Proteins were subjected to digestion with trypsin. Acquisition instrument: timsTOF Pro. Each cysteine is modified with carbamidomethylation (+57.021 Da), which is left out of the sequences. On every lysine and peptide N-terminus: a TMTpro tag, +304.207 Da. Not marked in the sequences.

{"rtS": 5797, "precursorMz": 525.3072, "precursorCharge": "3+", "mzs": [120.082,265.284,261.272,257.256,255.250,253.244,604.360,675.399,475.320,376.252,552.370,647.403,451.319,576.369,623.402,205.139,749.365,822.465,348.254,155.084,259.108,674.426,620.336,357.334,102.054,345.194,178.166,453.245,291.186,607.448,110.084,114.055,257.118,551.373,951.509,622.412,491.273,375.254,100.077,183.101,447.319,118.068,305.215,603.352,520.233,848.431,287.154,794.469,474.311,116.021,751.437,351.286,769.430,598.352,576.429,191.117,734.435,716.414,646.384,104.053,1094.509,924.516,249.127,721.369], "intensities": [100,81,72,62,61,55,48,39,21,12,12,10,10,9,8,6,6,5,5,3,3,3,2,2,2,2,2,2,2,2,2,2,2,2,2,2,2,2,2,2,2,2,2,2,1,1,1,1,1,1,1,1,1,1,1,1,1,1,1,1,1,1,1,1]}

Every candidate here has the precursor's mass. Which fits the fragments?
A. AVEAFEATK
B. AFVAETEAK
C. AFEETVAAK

A (AVEAFEATK).

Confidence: 99%
Matched peaks:
mz,ion
120.082,imm F
604.360,b3
675.399,b4
475.320,b2
376.252,b1
552.370,y2
647.403,a4
451.319,y1
576.369,a3
623.402,y3
822.465,b5
348.254,a1
102.054,imm E
951.509,b6
447.319,a2
305.215,cleaved tag
794.469,a5
734.435,y4-H2O